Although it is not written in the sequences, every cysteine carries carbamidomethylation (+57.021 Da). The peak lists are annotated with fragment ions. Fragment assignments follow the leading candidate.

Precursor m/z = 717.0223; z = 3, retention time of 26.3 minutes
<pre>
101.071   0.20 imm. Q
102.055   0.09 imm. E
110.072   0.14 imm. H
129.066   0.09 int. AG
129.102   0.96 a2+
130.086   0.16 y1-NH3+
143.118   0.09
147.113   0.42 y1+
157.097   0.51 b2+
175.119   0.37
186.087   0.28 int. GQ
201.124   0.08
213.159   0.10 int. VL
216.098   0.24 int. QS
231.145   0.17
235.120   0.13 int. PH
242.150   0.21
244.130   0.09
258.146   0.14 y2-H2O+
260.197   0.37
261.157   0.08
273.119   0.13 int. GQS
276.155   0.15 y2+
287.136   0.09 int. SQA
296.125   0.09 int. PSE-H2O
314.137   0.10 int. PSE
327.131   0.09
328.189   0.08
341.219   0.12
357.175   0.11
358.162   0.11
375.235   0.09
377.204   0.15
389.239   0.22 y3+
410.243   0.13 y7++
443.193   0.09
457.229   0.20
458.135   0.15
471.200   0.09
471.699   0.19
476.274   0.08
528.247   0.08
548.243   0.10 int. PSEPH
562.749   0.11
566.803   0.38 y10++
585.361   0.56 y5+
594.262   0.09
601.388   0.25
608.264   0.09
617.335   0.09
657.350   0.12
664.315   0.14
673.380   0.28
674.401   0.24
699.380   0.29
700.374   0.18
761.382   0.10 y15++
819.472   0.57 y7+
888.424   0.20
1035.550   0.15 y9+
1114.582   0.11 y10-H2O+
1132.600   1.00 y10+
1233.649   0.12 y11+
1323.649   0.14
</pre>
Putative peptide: GVGQSQAGSGSTPSEPHPVLEK
Probability correct: 90%
Also possible: none
Modifications: none
Molecular formula: C90H145N27O34
Precursor error: +0.2 ppm
Matched intensity: 58%
Backbone bonds with an ion: 10 of 21
Species: Homo sapiens
Observed mass: 2148.045 Da
Residues whose order the peaks leave open: G1-V2, G3-A7, G8-S11, S14-E15, P16-H17, P18-V19

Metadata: The sample analysed here came from Homo sapiens. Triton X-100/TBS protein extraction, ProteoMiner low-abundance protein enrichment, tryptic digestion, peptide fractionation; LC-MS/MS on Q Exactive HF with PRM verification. The peptide ions were fragmented by HCD.